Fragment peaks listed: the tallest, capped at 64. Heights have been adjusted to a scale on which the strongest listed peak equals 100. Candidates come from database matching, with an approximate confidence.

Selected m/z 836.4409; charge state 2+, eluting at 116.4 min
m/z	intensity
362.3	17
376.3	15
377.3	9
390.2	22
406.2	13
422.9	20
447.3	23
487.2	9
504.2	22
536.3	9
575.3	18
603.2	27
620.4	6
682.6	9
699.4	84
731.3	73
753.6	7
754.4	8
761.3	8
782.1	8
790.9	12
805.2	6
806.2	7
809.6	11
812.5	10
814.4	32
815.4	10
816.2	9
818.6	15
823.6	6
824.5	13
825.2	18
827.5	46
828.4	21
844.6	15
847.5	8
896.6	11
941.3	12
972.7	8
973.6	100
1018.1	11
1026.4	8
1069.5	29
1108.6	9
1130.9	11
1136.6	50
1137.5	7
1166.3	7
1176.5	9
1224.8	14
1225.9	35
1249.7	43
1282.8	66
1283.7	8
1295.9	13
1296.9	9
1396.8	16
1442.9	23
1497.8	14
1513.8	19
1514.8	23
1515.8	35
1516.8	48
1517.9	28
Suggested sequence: [+229.1629]-C[+57.0215]GGVQIEYIFTR (confidence 0.99)
PTMs: a TMT 6/10/11-plex tag on the N-terminus and carbamidomethylation on C1 | Molecular formula: C72[13C]4H119N18[15N]O21S | Precursor mass error: +1.2 ppm | Cleavages seen: 11 of 11 | From protein: AP-3 complex subunit beta (PAPYR_3863, A0ABQ8URH9) | Position in protein: 840-851 | Precursor neutral mass: 1670.867 Da | Residues whose order the peaks leave open: none
Peak annotations: 536.3 y4 | 699.4 y5 +Y | 941.3 y7 +IE | 1069.5 y8 +Q | 1225.9 y10 +GV | 1282.8 y11 +G | 390.2 b1 +[+229.1629]-C[+57.0215] | 447.3 b2 +G | 504.2 b3 +G | 603.2 b4 +V | 731.3 b5 +Q | 844.6 b6 +I | 973.6 b7 +E | 1136.6 b8 +Y | 1249.7 b9 +I | 1396.8 b10 +F | 1497.8 b11 +T | 362.3 a1 | 575.3 a4 | 1108.6 a8 | 827.5 parent-H2O++ | 1137.5 b8 M+1 | 1283.7 y11 M+1

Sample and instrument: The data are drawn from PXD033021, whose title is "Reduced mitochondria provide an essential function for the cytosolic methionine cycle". The sample was prepared from Paratrimastix pyriformis. Recorded for this sample: material: cells; tmt channels: differential centrifugation subcellular fractions (LOPIT). Enzymatic digestion was performed using trypsin. Mass spectrometer Orbitrap Fusion, fragmentation CID. Fragments were measured at unit resolution, so match them within 0.5 m/z.